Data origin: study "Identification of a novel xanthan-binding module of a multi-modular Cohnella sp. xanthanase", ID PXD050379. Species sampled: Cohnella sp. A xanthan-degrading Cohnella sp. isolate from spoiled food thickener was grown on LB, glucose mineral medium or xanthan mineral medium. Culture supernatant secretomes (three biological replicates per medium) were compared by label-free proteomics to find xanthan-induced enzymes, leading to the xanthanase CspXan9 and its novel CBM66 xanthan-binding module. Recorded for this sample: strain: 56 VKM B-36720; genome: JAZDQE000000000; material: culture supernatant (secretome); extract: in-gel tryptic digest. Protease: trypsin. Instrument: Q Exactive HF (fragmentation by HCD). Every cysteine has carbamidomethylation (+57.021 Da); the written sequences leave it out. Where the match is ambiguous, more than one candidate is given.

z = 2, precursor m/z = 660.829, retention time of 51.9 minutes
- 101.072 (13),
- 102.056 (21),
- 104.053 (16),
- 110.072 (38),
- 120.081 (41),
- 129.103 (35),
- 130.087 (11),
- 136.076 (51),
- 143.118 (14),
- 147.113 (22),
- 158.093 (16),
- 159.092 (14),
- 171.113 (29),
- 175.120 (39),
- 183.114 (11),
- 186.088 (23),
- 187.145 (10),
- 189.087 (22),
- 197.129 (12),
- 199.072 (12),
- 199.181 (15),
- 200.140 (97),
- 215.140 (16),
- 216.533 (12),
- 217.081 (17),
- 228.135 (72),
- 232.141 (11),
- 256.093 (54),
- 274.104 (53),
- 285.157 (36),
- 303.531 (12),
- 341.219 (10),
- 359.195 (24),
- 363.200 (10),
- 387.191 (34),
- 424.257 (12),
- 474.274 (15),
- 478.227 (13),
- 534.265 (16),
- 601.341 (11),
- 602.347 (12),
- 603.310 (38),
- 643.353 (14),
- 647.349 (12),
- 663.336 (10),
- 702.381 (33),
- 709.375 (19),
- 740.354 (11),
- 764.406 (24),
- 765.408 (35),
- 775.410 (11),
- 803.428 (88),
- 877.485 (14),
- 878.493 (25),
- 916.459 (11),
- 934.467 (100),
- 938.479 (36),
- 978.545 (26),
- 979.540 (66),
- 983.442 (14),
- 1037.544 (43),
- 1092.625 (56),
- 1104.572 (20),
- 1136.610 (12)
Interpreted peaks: y(1) +R 175.12 | y(2) +G 232.14 | y(4) +EL 474.27 | y(5) +E 603.31 | y(6) +V 702.38 | y(7) +T 803.43 | y(8) +M 934.47 | y(10) +GL 1104.57 | b(2) +DT 217.08 | b(3) +G 274.10 | b(4) +L 387.19 | y(1)-NH3 158.09 | y(8)-H2O 916.46 | b(2)-H2O 199.07 | b(3)-H2O 256.09 | a(2) 189.09 | a(4) 359.20 | imm(E) 102.06 | imm(M) 104.05
Rank 1: DTGLMTVEELGR [0.99]
Modifications: none; Formula: C54H93N15O21S; Calculated mass: 1319.6391 Da; Share of listed intensity explained: 36%; Bond coverage: 9 of 11; Measured neutral mass: 1319.643 Da; Residues whose order the peaks leave open: D1-T2, E9-L10